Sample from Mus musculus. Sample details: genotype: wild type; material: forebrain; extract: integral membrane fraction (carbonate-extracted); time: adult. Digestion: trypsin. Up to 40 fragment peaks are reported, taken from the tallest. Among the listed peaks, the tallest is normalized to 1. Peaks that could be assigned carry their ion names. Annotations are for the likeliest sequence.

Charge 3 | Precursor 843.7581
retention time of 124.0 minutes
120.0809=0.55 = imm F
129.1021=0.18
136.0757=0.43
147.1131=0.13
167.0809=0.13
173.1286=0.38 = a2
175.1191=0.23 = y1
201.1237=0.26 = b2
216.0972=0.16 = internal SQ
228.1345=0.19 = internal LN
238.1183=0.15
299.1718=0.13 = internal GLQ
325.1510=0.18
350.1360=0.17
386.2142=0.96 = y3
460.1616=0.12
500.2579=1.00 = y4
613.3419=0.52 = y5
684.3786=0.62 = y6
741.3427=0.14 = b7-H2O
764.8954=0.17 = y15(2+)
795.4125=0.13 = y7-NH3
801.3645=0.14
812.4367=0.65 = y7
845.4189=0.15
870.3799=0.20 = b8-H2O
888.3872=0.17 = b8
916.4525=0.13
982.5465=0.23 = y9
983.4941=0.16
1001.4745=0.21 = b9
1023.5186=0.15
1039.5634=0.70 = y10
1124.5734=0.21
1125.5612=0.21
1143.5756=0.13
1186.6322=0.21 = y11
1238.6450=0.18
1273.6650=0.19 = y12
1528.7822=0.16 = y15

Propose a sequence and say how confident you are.
1) SISQEDVELPSASFGGLQALNPNR - 99%

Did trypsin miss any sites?
None were missed.

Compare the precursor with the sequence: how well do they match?
Compared with the calculated m/z (843.7575), the error amounts to +0.7 ppm.